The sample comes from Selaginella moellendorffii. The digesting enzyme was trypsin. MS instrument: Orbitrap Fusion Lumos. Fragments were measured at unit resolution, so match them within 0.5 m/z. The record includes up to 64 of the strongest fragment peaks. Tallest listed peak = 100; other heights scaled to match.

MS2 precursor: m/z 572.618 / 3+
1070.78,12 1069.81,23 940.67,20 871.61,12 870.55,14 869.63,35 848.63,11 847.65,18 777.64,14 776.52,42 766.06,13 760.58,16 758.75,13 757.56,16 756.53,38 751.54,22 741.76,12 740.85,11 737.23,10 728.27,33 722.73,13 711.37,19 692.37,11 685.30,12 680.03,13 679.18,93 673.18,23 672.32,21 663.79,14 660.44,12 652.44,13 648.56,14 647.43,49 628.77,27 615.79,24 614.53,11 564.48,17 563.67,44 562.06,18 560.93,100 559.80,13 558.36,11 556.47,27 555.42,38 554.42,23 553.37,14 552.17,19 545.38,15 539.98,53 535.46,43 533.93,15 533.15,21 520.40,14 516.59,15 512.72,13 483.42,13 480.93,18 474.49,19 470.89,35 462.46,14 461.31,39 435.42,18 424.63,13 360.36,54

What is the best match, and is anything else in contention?
DGAEIQAALAEWTGQR
Probability: 99%

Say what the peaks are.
{"360.36": "y3", "435.42": "b9^2", "461.31": "y4", "462.46": "y4+i", "470.89": "b10^2", "480.93": "y8^2", "516.59": "y9^2", "535.46": "b11^2", "552.17": "y10^2", "647.43": "y5", "648.56": "y5+i", "679.18": "b13^2", "737.23": "y13^2", "756.53": "b8", "757.56": "b8+i", "776.52": "y6", "777.64": "y6+i", "847.65": "y7", "848.63": "y7+i", "869.63": "b9", "870.55": "b9+i", "940.67": "b10"}

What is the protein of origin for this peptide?
CPYC type glutaredoxin (GRXc2-1_1, D8QQY2), residues 48 to 63.

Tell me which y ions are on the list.
y3, y4, y5, y6, y7, y8, y9, y10 and y13.

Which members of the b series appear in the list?
b8, b9, b10, b11 and b13.

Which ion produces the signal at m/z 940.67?
The peak at m/z 940.67 is the ion b10, which here means the first 10 residues (DGAEIQAALA), charge 1+.